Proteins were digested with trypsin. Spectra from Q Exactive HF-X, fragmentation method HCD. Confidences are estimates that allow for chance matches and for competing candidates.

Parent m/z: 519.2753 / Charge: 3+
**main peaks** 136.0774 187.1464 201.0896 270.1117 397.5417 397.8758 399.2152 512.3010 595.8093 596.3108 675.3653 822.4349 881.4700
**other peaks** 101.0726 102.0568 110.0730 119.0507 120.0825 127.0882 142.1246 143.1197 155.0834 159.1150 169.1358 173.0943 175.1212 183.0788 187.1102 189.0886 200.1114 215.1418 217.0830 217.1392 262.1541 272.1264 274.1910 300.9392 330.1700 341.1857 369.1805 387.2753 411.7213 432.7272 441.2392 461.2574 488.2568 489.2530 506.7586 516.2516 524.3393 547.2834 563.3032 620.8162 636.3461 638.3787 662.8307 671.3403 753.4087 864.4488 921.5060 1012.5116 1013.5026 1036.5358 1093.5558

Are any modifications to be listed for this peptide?
None to report.

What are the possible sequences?
TITDLMQDNHIVR
Chance of being right: 99%

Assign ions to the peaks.
187.1464 → a2
881.4700 → y7
330.1700 → internal-ITD
175.1212 → y1
671.3403 → y11^2
215.1418 → b2
1012.5116 → y8
753.4087 → y6
506.7586 → y8^2
563.3032 → y9^2
101.0726 → immonium Q
638.3787 → y5
274.1910 → y2
387.2753 → y3
524.3393 → y4
620.8162 → y10^2
110.0730 → immonium H
662.8307 → y11-NH3^2
864.4488 → y7-NH3
432.7272 → y7-NH3^2
441.2392 → y7^2